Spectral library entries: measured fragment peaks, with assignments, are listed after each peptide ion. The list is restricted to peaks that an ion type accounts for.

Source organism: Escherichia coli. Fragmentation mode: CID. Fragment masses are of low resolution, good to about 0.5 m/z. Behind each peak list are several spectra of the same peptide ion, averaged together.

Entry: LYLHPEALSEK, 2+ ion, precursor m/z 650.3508
{249.1, 8} a2
{277.0, 16} b2
{455.7, 20} y8²⁺
{499.4, 13} a4
{512.3, 32} y9²⁺
{527.3, 27} b4
{528.3, 7} b4 M+1
{547.3, 4} y5
{593.8, 9} y10²⁺
{773.3, 100} y7
{774.4, 33} y7 M+1
{824.4, 12} b7
{910.5, 27} y8
{911.6, 11} y8 M+1
{1023.6, 14} y9
Certainty: 0.99

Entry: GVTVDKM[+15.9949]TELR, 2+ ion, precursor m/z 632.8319
{288.3, 57} y2
{472.3, 17} b5
{518.4, 18} y4
{555.0, 100} y9²⁺
{623.8, 91} prec-H2O²⁺
{665.4, 34} y5
{729.4, 17} b7-H2O
{793.4, 57} y6
{794.4, 16} y6 M+1
{908.5, 55} y7
{1007.5, 13} y8
Certainty: 0.99

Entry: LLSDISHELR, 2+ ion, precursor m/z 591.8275
{199.1, 11} a2
{227.2, 7} b2
{288.2, 23} y2
{377.7, 9} y6²⁺
{411.3, 5} b4-H2O
{417.2, 14} y3
{429.2, 14} b4
{435.5, 11} y7²⁺
{469.9, 17} y8-H2O²⁺
{479.0, 100} y8²⁺
{526.4, 9} y9-H2O²⁺
{535.4, 38} y9²⁺
{542.2, 5} b5
{554.2, 34} y4
{641.3, 83} y5
{642.2, 24} y5 M+1
{754.4, 31} y6
{755.4, 15} y6 M+1
{766.4, 6} b7
{869.4, 19} y7
{870.4, 7} y7 M+1
{895.4, 25} b8
{896.4, 10} b8 M+1
{938.4, 5} y8-H2O
{956.4, 84} y8
{957.5, 36} y8 M+1
{1008.5, 6} b9
Certainty: 0.99

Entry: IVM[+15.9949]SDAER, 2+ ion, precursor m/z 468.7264
{158.1, 6} y1-NH3
{185.0, 16} a2
{213.1, 14} b2
{360.0, 12} b3
{362.6, 13} y6²⁺
{375.3, 15} y3
{412.2, 15} y7²⁺
{429.3, 6} b4-H2O
{490.3, 8} y4
{562.1, 8} b5
{577.1, 35} y5
{706.3, 8} y6-H2O
{724.3, 100} y6
{725.4, 32} y6 M+1
Certainty: 0.99